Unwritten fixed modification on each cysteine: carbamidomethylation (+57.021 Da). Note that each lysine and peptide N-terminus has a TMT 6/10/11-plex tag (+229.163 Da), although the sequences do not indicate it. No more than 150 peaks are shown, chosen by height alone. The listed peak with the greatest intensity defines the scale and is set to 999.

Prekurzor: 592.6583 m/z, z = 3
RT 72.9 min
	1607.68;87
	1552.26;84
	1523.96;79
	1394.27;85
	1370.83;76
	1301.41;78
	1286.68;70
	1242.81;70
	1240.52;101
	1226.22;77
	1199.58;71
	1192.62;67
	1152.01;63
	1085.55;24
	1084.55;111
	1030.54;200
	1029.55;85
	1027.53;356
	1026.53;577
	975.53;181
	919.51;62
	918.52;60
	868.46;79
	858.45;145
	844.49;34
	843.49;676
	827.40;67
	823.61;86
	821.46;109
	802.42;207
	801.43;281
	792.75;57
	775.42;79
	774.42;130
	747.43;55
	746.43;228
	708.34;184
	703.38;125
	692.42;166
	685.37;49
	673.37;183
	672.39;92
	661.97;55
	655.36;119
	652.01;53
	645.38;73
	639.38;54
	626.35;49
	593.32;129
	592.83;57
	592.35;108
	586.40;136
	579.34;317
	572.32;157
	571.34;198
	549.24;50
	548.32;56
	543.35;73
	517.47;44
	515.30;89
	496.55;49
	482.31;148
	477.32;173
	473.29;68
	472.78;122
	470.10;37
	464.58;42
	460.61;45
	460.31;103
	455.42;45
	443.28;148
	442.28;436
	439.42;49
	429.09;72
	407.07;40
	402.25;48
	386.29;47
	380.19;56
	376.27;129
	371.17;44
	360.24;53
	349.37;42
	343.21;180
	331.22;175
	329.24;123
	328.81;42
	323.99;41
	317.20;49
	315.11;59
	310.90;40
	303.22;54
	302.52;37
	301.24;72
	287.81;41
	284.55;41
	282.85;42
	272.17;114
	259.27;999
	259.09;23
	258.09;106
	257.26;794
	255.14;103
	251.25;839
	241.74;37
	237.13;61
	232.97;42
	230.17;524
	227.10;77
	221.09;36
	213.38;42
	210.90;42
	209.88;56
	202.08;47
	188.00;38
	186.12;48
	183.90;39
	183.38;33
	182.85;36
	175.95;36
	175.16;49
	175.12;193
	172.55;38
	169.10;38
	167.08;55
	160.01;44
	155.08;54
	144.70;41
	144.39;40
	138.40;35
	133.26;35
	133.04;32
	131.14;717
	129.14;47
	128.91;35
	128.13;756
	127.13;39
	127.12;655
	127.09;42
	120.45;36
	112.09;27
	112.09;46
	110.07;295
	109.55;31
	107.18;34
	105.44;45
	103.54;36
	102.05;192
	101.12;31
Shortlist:
* VNQTEGPELHVAPR (99%)
PTMs: only the fixed ones; Chemical formula: C74[13C]4H127N22[15N]O24; Monoisotopic mass: 1774.9529 Da; Precursor error: +0.1 ppm; Matched intensity: 36%; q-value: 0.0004; Organism: Mytilus galloprovincialis; Precursor neutral mass: 1774.953 Da
Assignments: 128.13 tag reporter, 131.14 tag reporter, 127.12 tag reporter, 230.17 cleaved tag, 442.28 y4, 579.34 y5, 110.07 imm(H), 801.43 b5, 571.34 b3, 175.12 y1, 102.05 imm(E), 975.53 y9, 343.21 y3, 692.42 y6, 443.28 y4 iso1, 858.45 b6, 329.24 b1, 655.36 b4-17, 272.17 y2, 1084.55 b8, 821.46 y7, 255.14 y2-17, 672.39 b4, 543.35 a3, 301.24 a1, 918.52 y8, 380.19 internal-ELH, 129.14 tag reporter, 112.09 imm(R-17), 127.13 tag reporter, 1085.55 b8 iso1

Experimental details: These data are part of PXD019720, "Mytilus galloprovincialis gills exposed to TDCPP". Sample origin: Mytilus galloprovincialis. Recorded for this sample: run type: fraction series; material: gills; mixed conditions: control, solvent control (acetone) and TDCPP 10 µg/L at 7 and 28 days; extract: high pH reversed-phase peptide fraction; fraction: fraction 3. The digesting enzyme was trypsin. Note that the instrument was LTQ Orbitrap Elite.